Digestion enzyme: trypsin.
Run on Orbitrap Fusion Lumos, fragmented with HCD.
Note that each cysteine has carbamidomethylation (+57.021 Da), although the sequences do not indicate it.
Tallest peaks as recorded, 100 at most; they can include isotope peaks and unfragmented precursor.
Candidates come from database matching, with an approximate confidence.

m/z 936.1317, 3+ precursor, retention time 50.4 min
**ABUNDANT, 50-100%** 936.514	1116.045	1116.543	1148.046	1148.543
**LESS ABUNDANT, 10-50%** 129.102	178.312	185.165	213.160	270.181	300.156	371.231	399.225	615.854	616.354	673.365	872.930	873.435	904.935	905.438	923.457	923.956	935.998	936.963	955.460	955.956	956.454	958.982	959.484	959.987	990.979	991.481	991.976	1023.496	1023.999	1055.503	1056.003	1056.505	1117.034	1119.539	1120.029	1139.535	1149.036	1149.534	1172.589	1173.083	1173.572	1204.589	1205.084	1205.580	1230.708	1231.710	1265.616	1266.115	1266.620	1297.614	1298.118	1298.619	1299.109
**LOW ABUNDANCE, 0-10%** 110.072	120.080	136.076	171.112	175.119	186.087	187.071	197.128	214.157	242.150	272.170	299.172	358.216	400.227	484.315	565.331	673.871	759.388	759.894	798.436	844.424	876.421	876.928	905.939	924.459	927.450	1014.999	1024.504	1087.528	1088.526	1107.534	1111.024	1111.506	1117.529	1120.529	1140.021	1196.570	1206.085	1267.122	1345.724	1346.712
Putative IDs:
1. VLGEIGQEATGSM(+15.99)GDDTPFAVLSSRPR [0.99]
Theoretical neutral mass: 2805.3603 Da
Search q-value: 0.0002
Measured neutral mass: 2805.373 Da
Residues whose order the peaks leave open: V1-L2, S12-M13, G14-D15, P18-V21, L22-R25
Labelled peaks: y22++ M+1 at 1148.543, y22++ at 1148.046, y22-CH4SO++ M+1 at 1116.543, y22-CH4SO++ at 1116.045, a2 at 185.165, y22++ M+2 at 1149.036, y25++ M+1 at 1298.118, y25++ at 1297.614, y25-CH4SO++ M+1 at 1266.115, y19++ M+1 at 991.481, b2 at 213.160, y19++ at 990.979, b4 at 399.225, y25-CH4SO++ at 1265.616, internal-LGE at 300.156, y23++ at 1204.589, y11++ at 615.854, y23-CH4SO++ at 1172.589, y23-CH4SO++ M+1 at 1173.083, y19-CH4SO++ M+1 at 959.484, y23++ M+1 at 1205.084, y18++ at 955.460, y20++ at 1055.503, y25++ M+2 at 1298.619, y17++ at 904.935, y18++ M+1 at 955.956, y20++ M+1 at 1056.003, y25-CH4SO++ M+2 at 1266.620, y22++ M+3 at 1149.534, y23++ M+2 at 1205.580, y11 at 1230.708, y17++ M+1 at 905.438, y20-CH4SO++ M+1 at 1023.999, y19-CH4SO++ at 958.982, b3 at 270.181, y20-CH4SO++ at 1023.496, y20++ M+2 at 1056.505, y12++ at 673.365, y11++ M+1 at 616.354, y18-CH4SO++ at 923.457, y18-CH4SO++ M+1 at 923.956, a4 at 371.231, y19++ M+2 at 991.976, y11 M+1 at 1231.710, y21++ at 1119.539, y19-CH4SO++ M+2 at 959.987, y22-NH3++ at 1139.535, y18++ M+2 at 956.454, y2 at 272.170, y14++ at 759.388, y21-CH4SO++ at 1087.528, y12 at 1345.724, y20-CH4SO++ M+2 at 1024.504, y18-CH4SO++ M+2 at 924.459, y10++ at 565.331, y14++ M+1 at 759.894, y1 at 175.119, immonium F at 120.080, internal-IGQ at 299.172, b4 M+1 at 400.227, internal-GE at 187.071, y25-CH4SO++ M+3 at 1267.122, y16++ M+1 at 876.928, y21-NH3++ at 1111.024, y16-CH4SO++ at 844.424, y12++ M+1 at 673.871, y16++ at 876.421, internal-GQ at 186.087, y23++ M+3 at 1206.085, internal-LG at 171.112, y6++ at 358.216, y17++ M+2 at 905.939